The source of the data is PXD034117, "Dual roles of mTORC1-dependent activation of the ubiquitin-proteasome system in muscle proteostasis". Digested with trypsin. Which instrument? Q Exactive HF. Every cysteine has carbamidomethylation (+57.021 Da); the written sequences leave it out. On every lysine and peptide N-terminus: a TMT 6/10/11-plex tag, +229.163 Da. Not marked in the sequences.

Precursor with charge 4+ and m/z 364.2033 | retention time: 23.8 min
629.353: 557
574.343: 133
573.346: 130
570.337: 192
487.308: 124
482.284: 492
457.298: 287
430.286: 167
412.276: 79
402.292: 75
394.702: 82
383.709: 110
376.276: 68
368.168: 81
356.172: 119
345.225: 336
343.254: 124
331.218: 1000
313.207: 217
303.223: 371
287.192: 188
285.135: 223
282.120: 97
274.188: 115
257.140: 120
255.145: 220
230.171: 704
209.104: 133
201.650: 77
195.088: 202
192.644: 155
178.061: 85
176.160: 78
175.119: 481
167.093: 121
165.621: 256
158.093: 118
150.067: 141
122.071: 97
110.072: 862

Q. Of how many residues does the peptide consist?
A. Number of residues: 12.

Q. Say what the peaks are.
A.
175.119 y1
274.188 y2
345.225 y3
482.284 y4
629.353 y5
383.709 y6 2+
331.218 b1
430.286 b2
487.308 b3
158.093 y1-NH3
412.276 b2-H2O
303.223 a1
402.292 a2
167.093 int. GH-CO
195.088 int. GH
209.104 int. HA
257.140 int. HF-CO
282.120 int. SGH
285.135 int. HF
356.172 int. FHA
110.072 Imm-H
230.171 intact tag

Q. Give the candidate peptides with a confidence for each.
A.
#1 TVGGSGHFHAVR | 99%

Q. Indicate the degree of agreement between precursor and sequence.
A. That is an error of +3.6 ppm, since the calculated m/z is 364.2020.

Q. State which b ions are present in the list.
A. b1, b2 and b3.

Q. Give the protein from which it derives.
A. Obscurin (Obscn, A2AAJ9), residues 3208 to 3219.

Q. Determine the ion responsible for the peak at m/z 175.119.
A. m/z 175.119 is assigned as y1, that is, the last residue (R), charge 1+.